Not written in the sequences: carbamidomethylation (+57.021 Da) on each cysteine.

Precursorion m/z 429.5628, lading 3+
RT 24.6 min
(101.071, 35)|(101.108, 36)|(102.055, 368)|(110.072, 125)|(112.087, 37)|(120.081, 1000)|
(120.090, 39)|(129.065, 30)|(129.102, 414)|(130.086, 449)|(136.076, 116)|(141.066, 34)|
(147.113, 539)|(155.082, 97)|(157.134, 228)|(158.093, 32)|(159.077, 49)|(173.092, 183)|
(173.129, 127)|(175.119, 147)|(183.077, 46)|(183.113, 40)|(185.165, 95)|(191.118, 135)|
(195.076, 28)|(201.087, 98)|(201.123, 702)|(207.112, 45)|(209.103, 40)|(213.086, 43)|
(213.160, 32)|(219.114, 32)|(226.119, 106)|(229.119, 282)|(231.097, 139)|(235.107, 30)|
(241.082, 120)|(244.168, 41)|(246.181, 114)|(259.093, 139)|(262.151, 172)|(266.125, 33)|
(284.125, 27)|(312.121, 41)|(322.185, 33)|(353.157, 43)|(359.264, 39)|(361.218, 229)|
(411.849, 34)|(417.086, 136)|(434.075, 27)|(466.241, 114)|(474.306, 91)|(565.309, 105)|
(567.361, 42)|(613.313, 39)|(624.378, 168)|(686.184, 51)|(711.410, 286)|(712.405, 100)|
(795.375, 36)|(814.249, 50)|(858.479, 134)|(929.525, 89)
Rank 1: VEEAFSGHALVK
ID confidence: confident
Also possible: n/a
PTMs: none
Error: -0.1 ppm
Explained intensity: 71%
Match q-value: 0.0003
Observed mass: 1285.667 Da
Ions assigned:
(101.071, 35) <unknown>|(101.108, 36) <immonium K>|(102.055, 368) <immonium E>|(110.072, 125) <immonium H>|(112.087, 37) <unknown>|(120.081, 1000) <immonium F>|
(120.090, 39) <unknown>|(129.065, 30) <unknown>|(129.102, 414) <y1-H2O>|(130.086, 449) <y1-NH3>|(136.076, 116) <unknown>|(141.066, 34) <unknown>|
(147.113, 539) <y1>|(155.082, 97) <unknown>|(157.134, 228) <unknown>|(158.093, 32) <unknown>|(159.077, 49) <unknown>|(173.092, 183) <int EA-CO>|
(173.129, 127) <unknown>|(175.119, 147) <unknown>|(183.077, 46) <int EA-H2O>|(183.113, 40) <unknown>|(185.165, 95) <int LV-CO>|(191.118, 135) <int AF-CO>|
(195.076, 28) <unknown>|(201.087, 98) <int EA>|(201.123, 702) <a2>|(207.112, 45) <int FS-CO>|(209.103, 40) <int HA>|(213.086, 43) <unknown>|
(213.160, 32) <int LV>|(219.114, 32) <int AF>|(226.119, 106) <unknown>|(229.119, 282) <b2>|(231.097, 139) <int EE-CO>|(235.107, 30) <int FS>|
(241.082, 120) <int EE-H2O>|(244.168, 41) <unknown>|(246.181, 114) <y2>|(259.093, 139) <int EE>|(262.151, 172) <unknown>|(266.125, 33) <int GHA>|
(284.125, 27) <unknown>|(312.121, 41) <unknown>|(322.185, 33) <int HAL>|(353.157, 43) <int SGHA>|(359.264, 39) <y3>|(361.218, 229) <unknown>|
(411.849, 34) <unknown>|(417.086, 136) <unknown>|(434.075, 27) <unknown>|(466.241, 114) <unknown>|(474.306, 91) <unknown>|(565.309, 105) <unknown>|
(567.361, 42) <y5>|(613.313, 39) <unknown>|(624.378, 168) <y6>|(686.184, 51) <unknown>|(711.410, 286) <y7>|(712.405, 100) <unknown>|
(795.375, 36) <unknown>|(814.249, 50) <unknown>|(858.479, 134) <y8>|(929.525, 89) <y9>

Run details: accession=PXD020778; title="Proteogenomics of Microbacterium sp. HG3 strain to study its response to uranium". Organism of origin: Microbacterium sp. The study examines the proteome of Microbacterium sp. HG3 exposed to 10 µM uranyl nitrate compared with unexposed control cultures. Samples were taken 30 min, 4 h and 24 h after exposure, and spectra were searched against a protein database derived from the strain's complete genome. Digestion was done with trypsin. Acquired on Q Exactive HF.